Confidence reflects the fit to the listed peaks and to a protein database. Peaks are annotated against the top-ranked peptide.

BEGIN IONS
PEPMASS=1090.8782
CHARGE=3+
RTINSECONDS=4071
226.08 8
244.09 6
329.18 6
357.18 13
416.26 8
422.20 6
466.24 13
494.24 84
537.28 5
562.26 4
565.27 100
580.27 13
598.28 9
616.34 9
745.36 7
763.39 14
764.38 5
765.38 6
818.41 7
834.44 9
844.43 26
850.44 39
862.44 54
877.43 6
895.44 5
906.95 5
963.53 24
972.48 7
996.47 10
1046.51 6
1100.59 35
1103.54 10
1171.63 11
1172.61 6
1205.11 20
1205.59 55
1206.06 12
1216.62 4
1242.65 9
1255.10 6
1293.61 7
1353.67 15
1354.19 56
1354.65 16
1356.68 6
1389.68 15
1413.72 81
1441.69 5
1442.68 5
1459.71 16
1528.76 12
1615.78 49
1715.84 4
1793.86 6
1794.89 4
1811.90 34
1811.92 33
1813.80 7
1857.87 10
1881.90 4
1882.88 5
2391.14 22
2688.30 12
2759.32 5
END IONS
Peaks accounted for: none made
Suggested sequence: unassigned
Observed mass: 3269.613 Da

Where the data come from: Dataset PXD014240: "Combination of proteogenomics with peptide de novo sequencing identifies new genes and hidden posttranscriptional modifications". Sample origin: Sordaria macrospora. Sample conditions: strain: R19027 (wild type); genotype: wild type; genome: PRJNA391581; material: mycelium; time: 7 days; medium: BMM liquid medium; method: trypsin digestion, pH 8. Digestion protease: trypsin.